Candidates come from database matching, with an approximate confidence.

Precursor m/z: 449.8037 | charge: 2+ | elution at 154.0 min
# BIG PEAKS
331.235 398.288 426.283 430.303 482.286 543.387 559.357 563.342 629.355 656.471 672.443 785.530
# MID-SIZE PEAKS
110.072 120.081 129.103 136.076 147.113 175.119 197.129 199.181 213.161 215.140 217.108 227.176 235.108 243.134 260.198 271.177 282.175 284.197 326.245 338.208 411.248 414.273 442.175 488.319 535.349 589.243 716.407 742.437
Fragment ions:
543.387 y(5)
430.303 y(4)
656.471 y(6)
331.235 y(3)
215.140 a(2)
284.197 LVA internal
260.198 y(2)
338.208 b(3)-H2O
147.113 y(1)
326.245 ILV internal
129.103 y(1)-H2O
243.134 b(2)
Candidate: ELILVALK
Confidence: confident, 99%
Formula: C43H79N9O11 | Theoretical neutral mass: 897.5899 Da | Precursor error: +3.3 ppm | Observed mass: 897.593 Da | Order taken from the database: E1-L2
Probably mixed in: RAVVHLLASILR, 3+, precursor 449.96. Ions: y(1) 175.119, b(4) 426.283, y(4) 488.319, y(5) 559.357, b(5) 563.342, y(6) 672.443, y(7) 785.530

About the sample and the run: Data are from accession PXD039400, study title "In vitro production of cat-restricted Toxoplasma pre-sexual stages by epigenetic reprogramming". Species in the dataset: Homo sapiens and Toxoplasma gondii RH. Conditions of this sample: strain: RH AP2XII-1 mAID / AP2XI-2 mAID; material: infected human foreskin fibroblast cells; genotype: AP2XII-1 and AP2XI-2 conditional double knockdown (auxin-inducible degron); treatment: indole-3-acetic acid (AP2 depletion); time: 48 h; medium: DMEM with 10% fetal bovine serum. Proteins were cut into peptides with trypsin. Instrument: Q Exactive HF.